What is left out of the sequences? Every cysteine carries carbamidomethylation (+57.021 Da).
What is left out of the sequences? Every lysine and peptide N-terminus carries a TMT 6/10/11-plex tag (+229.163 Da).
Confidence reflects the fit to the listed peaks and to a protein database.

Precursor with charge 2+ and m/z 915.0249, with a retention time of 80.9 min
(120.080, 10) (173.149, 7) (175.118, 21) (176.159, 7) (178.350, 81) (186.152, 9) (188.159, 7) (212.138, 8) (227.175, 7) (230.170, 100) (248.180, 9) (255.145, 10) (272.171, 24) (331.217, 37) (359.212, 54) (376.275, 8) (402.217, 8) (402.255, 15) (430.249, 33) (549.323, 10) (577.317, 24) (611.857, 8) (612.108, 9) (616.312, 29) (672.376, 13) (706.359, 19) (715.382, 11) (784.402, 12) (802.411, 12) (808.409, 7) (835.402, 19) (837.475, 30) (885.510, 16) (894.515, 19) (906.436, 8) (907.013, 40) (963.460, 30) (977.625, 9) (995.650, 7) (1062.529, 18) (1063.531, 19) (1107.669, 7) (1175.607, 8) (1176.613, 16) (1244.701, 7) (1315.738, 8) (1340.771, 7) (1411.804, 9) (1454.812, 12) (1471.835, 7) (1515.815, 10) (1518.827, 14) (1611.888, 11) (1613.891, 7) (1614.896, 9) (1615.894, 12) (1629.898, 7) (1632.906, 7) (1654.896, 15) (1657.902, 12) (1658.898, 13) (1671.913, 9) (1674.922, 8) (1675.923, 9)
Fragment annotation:
* 175.118 = y_1
* 272.171 = y_2
* 359.212 = b_1
* 430.249 = b_2
* 577.317 = b_3
* 706.359 = b_4
* 835.402 = b_5
* 906.436 = b_6
* 963.460 = b_7
* 1062.529 = b_8
* 1175.607 = b_9
* 255.145 = y_2-NH3
* 977.625 = y_9-NH3
* 331.217 = a_1
* 402.255 = a_2
* 549.323 = a_3
* 120.080 = immonium F
* 230.170 = whole tag
* 1063.531 = b_8 13C
Likeliest peptide: EAFEEAGVLLLRPR, very strong, 99%
Mods: only the fixed ones; Molecular formula: C80[13C]4H138N21[15N]O23; Theoretical neutral mass: 1828.0410 Da; Mass error: -3.1 ppm; Backbone bonds with an ion: 11 of 13; Neutral mass: 1828.035 Da; Order taken from the database: L10-R12

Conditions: The study covers Homo sapiens and Mus musculus. The sample: material: patient-derived xenograft tumor; clinical group: ER-positive breast cancer; fraction: 05. Peptides were generated by digestion with trypsin. The measurements used LTQ Orbitrap as the mass spectrometer and HCD for fragmentation.